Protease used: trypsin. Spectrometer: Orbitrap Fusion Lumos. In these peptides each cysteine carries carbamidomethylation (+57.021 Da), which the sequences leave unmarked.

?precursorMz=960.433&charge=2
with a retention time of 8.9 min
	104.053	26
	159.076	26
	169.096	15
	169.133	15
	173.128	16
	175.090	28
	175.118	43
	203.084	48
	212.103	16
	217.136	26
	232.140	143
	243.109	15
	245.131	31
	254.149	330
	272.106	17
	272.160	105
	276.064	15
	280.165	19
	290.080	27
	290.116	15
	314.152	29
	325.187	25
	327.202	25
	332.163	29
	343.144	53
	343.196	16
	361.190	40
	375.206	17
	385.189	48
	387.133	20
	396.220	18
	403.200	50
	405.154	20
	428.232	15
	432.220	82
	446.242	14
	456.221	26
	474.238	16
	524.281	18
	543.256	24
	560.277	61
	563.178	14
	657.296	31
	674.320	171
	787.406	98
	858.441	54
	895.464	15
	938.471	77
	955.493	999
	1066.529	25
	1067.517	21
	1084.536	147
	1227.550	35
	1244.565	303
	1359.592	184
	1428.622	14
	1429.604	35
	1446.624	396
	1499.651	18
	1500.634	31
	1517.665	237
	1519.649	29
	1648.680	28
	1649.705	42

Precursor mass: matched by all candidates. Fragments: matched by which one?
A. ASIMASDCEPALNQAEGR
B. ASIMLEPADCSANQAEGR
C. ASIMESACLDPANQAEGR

Candidate A: ASIMASDCEPALNQAEGR. For the b and y ions, the match counts are 17 for A, 11 for B and 11 for C.

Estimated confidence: 0.99
Annotation:
- 104.053: Imm-M
- 159.076: b2+
- 169.096: PA internal
- 175.090: MA-CO internal
- 175.118: y1+
- 203.084: MA internal
- 217.136: IM-CO internal
- 232.140: y2+
- 243.109: NQ internal
- 245.131: IM internal
- 254.149: b3-H2O+
- 272.106: MAS-H2O internal
- 272.160: b3+
- 276.064: DC internal
- 290.080: CE internal
- 290.116: MAS internal
- 314.152: SIM-H2O internal
- 332.163: SIM internal
- 375.206: a4+
- 385.189: b4-H2O+
- 387.133: CEP internal
- 396.220: PALN internal
- 403.200: b4+
- 432.220: y4+
- 446.242: a5+
- 474.238: b5+
- 524.281: PALNQ internal
- 543.256: b6-H2O+
- 560.277: y5+
- 657.296: y6-NH3+
- 674.320: y6+
- 787.406: y7+
- 858.441: y8+
- 938.471: y9-NH3+
- 955.493: y9+
- 1066.529: y10-H2O+
- 1067.517: y10-NH3+
- 1084.536: y10+
- 1227.550: y11-NH3+
- 1244.565: y11+
- 1359.592: y12+
- 1428.622: y13-H2O+
- 1429.604: y13-NH3+
- 1446.624: y13+
- 1499.651: y14-H2O+
- 1500.634: y14-NH3+
- 1517.665: y14+